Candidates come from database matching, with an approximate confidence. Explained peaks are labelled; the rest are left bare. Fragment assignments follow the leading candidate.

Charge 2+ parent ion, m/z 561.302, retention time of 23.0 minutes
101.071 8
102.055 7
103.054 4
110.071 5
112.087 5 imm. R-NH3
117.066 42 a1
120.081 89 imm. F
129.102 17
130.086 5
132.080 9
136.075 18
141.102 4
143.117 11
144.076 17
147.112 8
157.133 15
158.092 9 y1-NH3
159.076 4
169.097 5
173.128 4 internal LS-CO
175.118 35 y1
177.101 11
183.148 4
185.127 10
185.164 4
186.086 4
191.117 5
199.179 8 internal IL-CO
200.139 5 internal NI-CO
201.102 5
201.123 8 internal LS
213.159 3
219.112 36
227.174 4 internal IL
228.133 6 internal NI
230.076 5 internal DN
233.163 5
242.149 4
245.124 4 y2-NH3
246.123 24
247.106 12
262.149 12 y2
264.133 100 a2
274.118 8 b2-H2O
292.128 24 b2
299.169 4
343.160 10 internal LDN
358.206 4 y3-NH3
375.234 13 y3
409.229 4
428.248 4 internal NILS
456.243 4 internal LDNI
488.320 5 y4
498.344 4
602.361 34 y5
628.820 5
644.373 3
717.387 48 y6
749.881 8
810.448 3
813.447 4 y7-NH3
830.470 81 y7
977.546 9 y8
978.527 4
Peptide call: [Carbamidomethyl]-SFLDNILSR
Match confidence: 80%

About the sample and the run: Peptides were produced with trypsin as the protease. The mass spectrometer used was Q Exactive HF, with HCD as the fragmentation method.